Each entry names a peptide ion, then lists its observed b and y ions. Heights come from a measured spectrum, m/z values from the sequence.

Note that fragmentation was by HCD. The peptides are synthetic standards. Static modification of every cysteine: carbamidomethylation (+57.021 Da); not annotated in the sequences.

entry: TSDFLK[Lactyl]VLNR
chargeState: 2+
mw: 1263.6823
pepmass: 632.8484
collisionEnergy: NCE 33
mass: [175.119, 189.087, 289.162, 304.114, 351.219, 402.246, 407.761, 451.182, 481.295, 501.314, 564.266, 701.430, 764.383, 814.515, 961.583, 1076.610, 1163.642]
ab: [12, 16, 24, 39, 1, 31, 5, 10, 3, 56, 5, 100, 3, 65, 40, 49, 7]
assignment: ["y1", "b2", "y2", "b3", "y5²⁺", "y3", "y6²⁺", "b4", "y7²⁺", "y4", "b5", "y5", "b6", "y6", "y7", "y8", "y9"]

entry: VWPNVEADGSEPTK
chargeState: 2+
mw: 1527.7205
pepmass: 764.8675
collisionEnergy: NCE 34
mass: [147.113, 248.160, 286.155, 345.213, 474.256, 618.309, 622.294, 715.333, 725.362, 733.336, 804.373, 933.416, 1032.484, 1146.527, 1243.580]
ab: [19, 4, 28, 53, 7, 57, 39, 7, 25, 25, 53, 62, 57, 31, 100]
assignment: ["y1", "y2", "b2", "y3", "y4", "y6", "y12²⁺", "y13²⁺", "b6", "y7", "y8", "y9", "y10", "y11", "y12"]

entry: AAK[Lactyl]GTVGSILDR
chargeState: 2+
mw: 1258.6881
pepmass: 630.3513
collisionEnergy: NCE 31
mass: [143.081, 175.119, 290.146, 329.182, 343.198, 400.219, 403.230, 485.782, 501.267, 516.314, 559.314, 594.833, 603.346, 657.357, 660.367, 759.436, 860.484, 917.505, 1117.621]
ab: [12, 45, 10, 9, 53, 7, 13, 1, 7, 7, 16, 1, 10, 1, 72, 32, 26, 100, 6]
assignment: ["b2", "y1", "y2", "b7²⁺", "b3", "b4", "y3", "b10²⁺", "b5", "y4", "y10²⁺", "y11²⁺", "y5", "b7", "y6", "y7", "y8", "y9", "y10"]

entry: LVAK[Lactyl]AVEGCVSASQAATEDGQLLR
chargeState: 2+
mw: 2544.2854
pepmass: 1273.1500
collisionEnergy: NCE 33
mass: [175.119, 213.160, 284.197, 288.203, 401.287, 484.313, 555.350, 586.367, 654.419, 701.394, 830.437, 931.484, 1002.521, 1073.559, 1201.617, 1288.649, 1359.686, 1446.718, 1545.787, 1762.839]
ab: [32, 20, 19, 15, 13, 21, 41, 100, 17, 13, 13, 24, 38, 33, 13, 51, 41, 70, 27, 13]
assignment: ["y1", "b2", "b3", "y2", "y3", "b4", "b5", "y5", "b6", "y6", "y7", "y8", "y9", "y10", "y11", "y12", "y13", "y14", "y15", "y17"]

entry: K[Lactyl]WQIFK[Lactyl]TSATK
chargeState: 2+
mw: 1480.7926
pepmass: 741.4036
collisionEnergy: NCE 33
mass: [147.113, 248.160, 319.198, 387.203, 388.211, 406.230, 507.277, 515.261, 628.345, 707.393, 775.414, 854.462, 967.546, 975.530, 1095.604, 1281.684]
ab: [13, 12, 12, 86, 10, 31, 46, 50, 7, 35, 5, 87, 69, 6, 100, 24]
assignment: ["y1", "y2", "y3", "b2", "b5²⁺", "y4", "y5", "b3", "b4", "y6", "b5", "y7", "y8", "b6", "y9", "y10"]

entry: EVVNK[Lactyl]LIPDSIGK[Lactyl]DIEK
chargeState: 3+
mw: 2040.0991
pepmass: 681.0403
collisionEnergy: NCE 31
mass: [147.113, 229.118, 276.155, 321.676, 328.187, 381.206, 389.239, 434.761, 437.748, 442.230, 504.266, 584.316, 587.304, 642.346, 704.383, 755.430, 761.404, 800.446, 857.467, 868.514, 874.488, 961.520, 1076.547, 1173.600]
ab: [25, 17, 9, 4, 4, 6, 10, 1, 2, 7, 20, 4, 70, 43, 10, 45, 81, 3, 2, 19, 16, 43, 23, 100]
assignment: ["y1", "b2", "y2", "b5²⁺", "b3", "y6²⁺", "y3", "b7²⁺", "y7²⁺", "b4", "y4", "b10²⁺", "y10²⁺", "b5", "y5", "b6", "y6", "y13²⁺", "y14²⁺", "b7", "y7", "y8", "y9", "y10"]

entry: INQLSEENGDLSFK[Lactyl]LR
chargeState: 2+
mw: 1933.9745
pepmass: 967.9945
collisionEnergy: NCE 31
mass: [175.119, 228.134, 288.203, 356.193, 469.277, 488.319, 504.280, 556.309, 635.388, 685.352, 722.420, 790.402, 814.394, 824.397, 835.504, 854.431, 928.437, 950.531, 985.458, 1007.552, 1100.485, 1121.595, 1213.570, 1250.638, 1300.602, 1379.680, 1466.712, 1579.796, 1707.855]
ab: [24, 35, 19, 100, 13, 20, 1, 4, 15, 3, 30, 1, 2, 1, 35, 2, 1, 9, 1, 33, 1, 37, 2, 29, 1, 20, 58, 21, 3]
assignment: ["y1", "b2", "y2", "b3", "b4", "y3", "y8²⁺", "b5", "y4", "b6", "y5", "y13²⁺", "b7", "b14²⁺", "y6", "y14²⁺", "b8", "y7", "b9", "y8", "b10", "y9", "b11", "y10", "b12", "y11", "y12", "y13", "y14"]